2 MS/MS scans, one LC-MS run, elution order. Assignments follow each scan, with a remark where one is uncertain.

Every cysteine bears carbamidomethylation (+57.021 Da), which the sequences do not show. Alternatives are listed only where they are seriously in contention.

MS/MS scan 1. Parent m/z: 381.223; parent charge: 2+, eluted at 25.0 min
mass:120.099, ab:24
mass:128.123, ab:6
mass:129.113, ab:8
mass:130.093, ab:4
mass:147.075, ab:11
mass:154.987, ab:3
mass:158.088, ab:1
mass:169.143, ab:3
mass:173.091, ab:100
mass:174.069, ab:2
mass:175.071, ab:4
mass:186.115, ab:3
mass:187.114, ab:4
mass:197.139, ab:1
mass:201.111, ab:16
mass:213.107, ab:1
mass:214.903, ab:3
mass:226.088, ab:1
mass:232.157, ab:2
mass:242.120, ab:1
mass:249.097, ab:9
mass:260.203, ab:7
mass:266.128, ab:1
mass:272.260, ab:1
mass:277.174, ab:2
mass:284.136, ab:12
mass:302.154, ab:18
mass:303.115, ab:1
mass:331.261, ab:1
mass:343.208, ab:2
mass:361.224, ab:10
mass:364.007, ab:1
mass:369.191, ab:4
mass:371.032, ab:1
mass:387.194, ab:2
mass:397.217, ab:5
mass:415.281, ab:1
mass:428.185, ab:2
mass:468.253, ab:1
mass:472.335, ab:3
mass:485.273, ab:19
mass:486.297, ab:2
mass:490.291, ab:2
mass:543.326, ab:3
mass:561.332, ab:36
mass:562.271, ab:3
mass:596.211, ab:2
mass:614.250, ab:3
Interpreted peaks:
ion	m/z
y2	260.203
y4	490.291
y5	561.332
y5-H2O	543.326
Likeliest peptide: SIAETIK
Reliability: more likely than not, 75%

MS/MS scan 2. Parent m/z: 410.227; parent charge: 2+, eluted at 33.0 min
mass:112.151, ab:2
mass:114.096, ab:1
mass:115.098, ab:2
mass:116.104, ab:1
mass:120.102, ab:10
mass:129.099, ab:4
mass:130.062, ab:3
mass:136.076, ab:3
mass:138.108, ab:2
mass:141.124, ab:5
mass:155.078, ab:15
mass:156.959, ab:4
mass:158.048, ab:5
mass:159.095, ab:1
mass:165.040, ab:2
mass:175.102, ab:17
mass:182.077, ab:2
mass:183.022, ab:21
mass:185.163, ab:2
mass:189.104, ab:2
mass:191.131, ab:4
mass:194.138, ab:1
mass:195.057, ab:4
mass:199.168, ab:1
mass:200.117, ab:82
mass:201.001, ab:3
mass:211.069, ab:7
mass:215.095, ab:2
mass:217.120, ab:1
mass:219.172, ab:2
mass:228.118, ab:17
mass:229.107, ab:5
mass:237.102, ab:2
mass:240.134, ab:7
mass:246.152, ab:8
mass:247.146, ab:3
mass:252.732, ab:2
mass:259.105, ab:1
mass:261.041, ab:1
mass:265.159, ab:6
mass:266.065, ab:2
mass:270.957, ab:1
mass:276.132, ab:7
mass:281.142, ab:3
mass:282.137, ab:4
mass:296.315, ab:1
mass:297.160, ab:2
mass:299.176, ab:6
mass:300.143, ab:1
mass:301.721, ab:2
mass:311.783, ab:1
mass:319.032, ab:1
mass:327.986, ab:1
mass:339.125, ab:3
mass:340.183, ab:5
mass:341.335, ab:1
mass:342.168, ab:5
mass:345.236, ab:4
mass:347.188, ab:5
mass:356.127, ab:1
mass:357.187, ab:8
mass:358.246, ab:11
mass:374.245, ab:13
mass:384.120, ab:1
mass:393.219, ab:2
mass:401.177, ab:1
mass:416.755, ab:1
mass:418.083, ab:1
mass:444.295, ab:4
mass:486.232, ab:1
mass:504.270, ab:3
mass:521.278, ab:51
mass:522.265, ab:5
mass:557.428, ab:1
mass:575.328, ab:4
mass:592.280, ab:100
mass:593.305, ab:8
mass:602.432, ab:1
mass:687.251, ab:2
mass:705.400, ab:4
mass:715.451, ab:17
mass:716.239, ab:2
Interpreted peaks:
ion	m/z
y2	246.152
y4	521.278
y6	705.400
b3	299.176
y3-NH3	357.187
y4-NH3	504.270
b3-NH3	282.137
Likeliest peptide: NLAFQAR
Reliability: about even, 45%

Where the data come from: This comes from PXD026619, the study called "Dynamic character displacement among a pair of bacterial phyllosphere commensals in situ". Organisms in this study: Rhizobium sp. Leaf68 and Sphingomonas sp. Leaf257. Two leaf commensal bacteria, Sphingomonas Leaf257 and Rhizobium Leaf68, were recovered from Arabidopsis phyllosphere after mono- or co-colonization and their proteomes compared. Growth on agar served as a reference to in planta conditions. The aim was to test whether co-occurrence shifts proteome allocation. Enzymatic digestion was performed using trypsin. The measurements used Orbitrap Fusion as the mass spectrometer and HCD for fragmentation.